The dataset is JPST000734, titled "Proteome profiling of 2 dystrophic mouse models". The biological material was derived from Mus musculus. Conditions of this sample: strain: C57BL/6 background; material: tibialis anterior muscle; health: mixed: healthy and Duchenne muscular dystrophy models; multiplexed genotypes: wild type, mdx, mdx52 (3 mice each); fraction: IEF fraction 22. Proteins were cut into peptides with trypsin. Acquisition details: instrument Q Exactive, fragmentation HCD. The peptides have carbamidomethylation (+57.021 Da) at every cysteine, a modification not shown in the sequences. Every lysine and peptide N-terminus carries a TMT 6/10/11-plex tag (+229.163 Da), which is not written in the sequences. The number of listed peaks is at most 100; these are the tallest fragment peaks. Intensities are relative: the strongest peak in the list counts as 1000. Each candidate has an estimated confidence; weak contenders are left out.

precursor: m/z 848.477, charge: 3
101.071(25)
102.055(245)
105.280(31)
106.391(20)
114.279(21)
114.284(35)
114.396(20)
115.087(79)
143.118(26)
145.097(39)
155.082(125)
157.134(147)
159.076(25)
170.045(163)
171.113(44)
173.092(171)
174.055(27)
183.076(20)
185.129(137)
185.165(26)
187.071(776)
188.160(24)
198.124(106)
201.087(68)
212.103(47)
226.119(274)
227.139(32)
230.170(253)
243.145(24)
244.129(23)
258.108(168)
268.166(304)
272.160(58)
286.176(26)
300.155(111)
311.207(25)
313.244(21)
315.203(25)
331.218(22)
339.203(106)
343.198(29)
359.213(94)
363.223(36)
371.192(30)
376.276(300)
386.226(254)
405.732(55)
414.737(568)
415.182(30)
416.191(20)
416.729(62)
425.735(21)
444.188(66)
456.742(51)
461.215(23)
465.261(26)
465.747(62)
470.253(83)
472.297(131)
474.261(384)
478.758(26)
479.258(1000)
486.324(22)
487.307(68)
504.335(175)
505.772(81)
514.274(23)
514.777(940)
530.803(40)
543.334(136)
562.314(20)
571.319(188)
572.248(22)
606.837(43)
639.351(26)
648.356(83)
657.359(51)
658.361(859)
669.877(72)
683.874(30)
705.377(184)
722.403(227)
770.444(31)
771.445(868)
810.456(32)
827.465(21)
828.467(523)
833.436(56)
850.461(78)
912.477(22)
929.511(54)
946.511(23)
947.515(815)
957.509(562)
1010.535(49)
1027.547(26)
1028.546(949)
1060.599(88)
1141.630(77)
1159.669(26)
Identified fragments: y_1 376.276; y_2 504.335; y_3 722.403; y_4 850.461; y_4^2 425.735; y_5 947.515; y_5^2 474.261; y_6 1060.599; y_6^2 530.803; y_7 1159.669; b_1 359.213; b_2 472.297; b_3 543.334; b_4 658.361; b_5 771.445; b_6 828.467; b_7 957.509; b_8 1028.546; b_9 1141.630; y_2-H2O 486.324; y_2-NH3 487.307; y_3-NH3 705.377; y_4-NH3 833.436; y_5-NH3^2 465.747; b_6-H2O 810.456; b_8-H2O 1010.535; a_1 331.218; a_7 929.511; int. LG-CO 143.118; int. AT-CO 145.097; int. AT-H2O 155.082; int. IA-CO 157.134; int. AD-CO 159.076; int. LG 171.113; int. AT 173.092; int. EA-H2O 183.076; int. IA 185.129; int. AD 187.071; int. PQ-CO 198.124; int. EA 201.087; int. PQ 226.119; int. ATA 244.129; int. GEA 258.108; int. LAT-H2O 268.166; int. TAV 272.160; int. LAT 286.176; int. IAD 300.155; int. IPQ 339.203; int. ATAV 343.198; int. LGEA 371.192; int. DLGE 415.182; int. PQW(diox) 444.188; int. PQW(diox)Q 572.248; immonium Q 101.071; immonium E 102.055; intact tag 230.170
Candidates:
1) EIADLGEALATAVIPQW(diox)QK (fairly high, 90%)
Theoretical neutral mass: 2542.4048 Da
Share of listed intensity explained: 70%
Bond coverage: 16 of 18
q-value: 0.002
From protein: Alanine--tRNA ligase, cytoplasmic (Aars1, Q8BGQ7)
Position in protein: 794-812
Protein's organism: Mus musculus
Measured neutral mass: 2542.409 Da